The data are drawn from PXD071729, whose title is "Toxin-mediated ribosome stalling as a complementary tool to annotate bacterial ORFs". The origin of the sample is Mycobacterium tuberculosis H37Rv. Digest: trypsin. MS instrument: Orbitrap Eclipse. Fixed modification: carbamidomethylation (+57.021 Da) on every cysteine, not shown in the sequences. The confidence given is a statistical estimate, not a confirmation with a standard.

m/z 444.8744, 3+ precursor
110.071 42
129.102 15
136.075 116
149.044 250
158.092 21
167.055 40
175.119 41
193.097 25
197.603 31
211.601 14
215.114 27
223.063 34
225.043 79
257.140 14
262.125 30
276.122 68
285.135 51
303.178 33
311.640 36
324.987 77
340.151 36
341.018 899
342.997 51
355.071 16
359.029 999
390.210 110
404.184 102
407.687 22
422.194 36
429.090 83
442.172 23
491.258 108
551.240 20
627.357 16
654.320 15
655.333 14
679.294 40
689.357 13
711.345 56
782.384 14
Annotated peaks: 175.119 y1 +R | 303.178 y3 +AG | 390.210 y4 +S | 491.258 y5 +T | 654.320 y6 +Y | 711.345 y7 +G | 782.384 y8 +A | 285.135 b2 +HF | 422.194 b3 +H | 211.601 b3^2 | 551.240 b4 +E | 276.122 b4^2 | 311.640 b5^2 +A | 679.294 b6 +G | 340.151 b6^2 | 158.092 y1-17 | 215.114 y2-17 | 404.184 b3-18 | 257.140 a2 | 110.071 imm(H) | 136.075 imm(Y)
Match: HFHEAGYTSAGR
ID confidence: 99%
Chemical formula: C58H81N19O18 | Monoisotopic mass: 1331.6007 Da | Mass error: +0.5 ppm | Bonds covered: 9 of 11 | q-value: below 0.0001 | Protein: Aspartyl/glutamyl-tRNA(Asn/Gln) amidotransferase subunit B (gatB, P9WN61) | Position in protein: 283-294 | Protein's organism: Mycobacterium tuberculosis | Order not shown by the fragments: H1-F2, A10-G11